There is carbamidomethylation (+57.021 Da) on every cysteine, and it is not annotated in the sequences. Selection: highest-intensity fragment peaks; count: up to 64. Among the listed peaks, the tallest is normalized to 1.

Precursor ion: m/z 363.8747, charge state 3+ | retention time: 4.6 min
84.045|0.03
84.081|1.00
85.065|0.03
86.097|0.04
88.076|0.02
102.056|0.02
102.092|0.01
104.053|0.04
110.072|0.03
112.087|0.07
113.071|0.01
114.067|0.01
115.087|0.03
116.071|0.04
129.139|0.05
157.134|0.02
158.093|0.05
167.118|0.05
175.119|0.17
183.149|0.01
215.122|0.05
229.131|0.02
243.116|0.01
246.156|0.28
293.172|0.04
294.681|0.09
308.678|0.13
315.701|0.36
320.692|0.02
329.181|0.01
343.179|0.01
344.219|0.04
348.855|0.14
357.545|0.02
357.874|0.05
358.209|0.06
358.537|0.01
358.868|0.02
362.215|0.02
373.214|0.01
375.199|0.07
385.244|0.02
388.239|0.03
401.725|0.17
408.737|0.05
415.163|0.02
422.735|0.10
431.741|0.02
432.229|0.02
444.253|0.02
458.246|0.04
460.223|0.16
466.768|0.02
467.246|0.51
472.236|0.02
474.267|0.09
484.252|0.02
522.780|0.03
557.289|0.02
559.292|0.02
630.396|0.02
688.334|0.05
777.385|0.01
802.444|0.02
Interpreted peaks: y1 175.119 | y2 246.156 | y3 375.199 | y4 474.267 | y5 630.396 | y5^2 315.701 | y6^2 373.214 | y7 802.444 | y7^2 401.725 | y8^2 467.246 | b4 460.223 | b5^2 308.678 | b6^2 358.209 | b7^2 422.735 | y1-17 158.093 | y2-17 229.131 | a1 129.139 | a4 432.229 | parent-18^3 357.874 | internal-GDK[+28.0313] 329.181 | internal-K[+28.0313]VE 385.244 | immonium E-18 84.045 | immonium E 102.056 | immonium M 104.053 | immonium R-17 112.087
ID: K[+28.0313]MGDK[+28.0313]VEAR - 0.65; alternatively [+28.0313]-KMGDK[+28.0313]VEAR - 0.25
Positional isomers that this scan does not fully resolve.

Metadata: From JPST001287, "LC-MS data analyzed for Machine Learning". The sample was prepared from Mus musculus. Liver homogenized in phase-transfer surfactant, reduced (TCEP), alkylated (iodoacetamide), digested with trypsin and Lys-C, StageTip C18 desalted; optional light/heavy dimethyl labelling; nanoLC (EASY-nLC 1000, C18) with Q Exactive MS/MS. Sample details: strain: C57BL/6; material: liver; health: healthy adult male; extract: tryptic and Lys-C peptides; mix: light and heavy dimethyl-labelled liver digest 1:1. Digestion was done with trypsin. Mass spectrometer: Q Exactive.